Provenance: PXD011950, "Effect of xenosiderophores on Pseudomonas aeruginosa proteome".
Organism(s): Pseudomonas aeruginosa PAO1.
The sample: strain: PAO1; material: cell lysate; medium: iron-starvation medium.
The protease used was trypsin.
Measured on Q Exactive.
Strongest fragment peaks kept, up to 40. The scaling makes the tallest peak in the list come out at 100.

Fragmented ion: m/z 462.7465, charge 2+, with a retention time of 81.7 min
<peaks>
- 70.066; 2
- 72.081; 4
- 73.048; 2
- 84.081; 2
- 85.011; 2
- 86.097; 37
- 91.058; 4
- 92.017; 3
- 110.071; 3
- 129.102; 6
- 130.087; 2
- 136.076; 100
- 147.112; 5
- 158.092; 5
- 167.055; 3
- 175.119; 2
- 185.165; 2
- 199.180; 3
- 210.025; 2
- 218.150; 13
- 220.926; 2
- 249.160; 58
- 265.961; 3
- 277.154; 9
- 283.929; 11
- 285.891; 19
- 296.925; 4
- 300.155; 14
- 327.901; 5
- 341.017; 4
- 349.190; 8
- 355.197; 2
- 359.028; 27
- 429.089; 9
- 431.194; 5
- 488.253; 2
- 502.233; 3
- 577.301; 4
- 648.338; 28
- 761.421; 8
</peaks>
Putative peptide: YLADLMAK
How sure: 0.99
Alternatives: none
Modified residues: none
Intensity explained: 70%
Bond coverage: 6 of 7
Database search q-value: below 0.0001
Protein match: D-amino acid dehydrogenase 1 (dadA1, Q9HTQ0)
Organism: Pseudomonas aeruginosa
Observed mass: 923.478 Da
Peak assignments: imm. K-NH3 84.081, imm. L/I 86.097, y(1)-H2O 129.102, y(1)-NH3 130.087, imm. Y 136.076, y(1) 147.112, y(2) 218.150, a(2) 249.160, b(2) 277.154, internal-LAD 300.155, y(3) 349.190, internal-ADLM 431.194, y(5) 577.301, y(6) 648.338, y(7) 761.421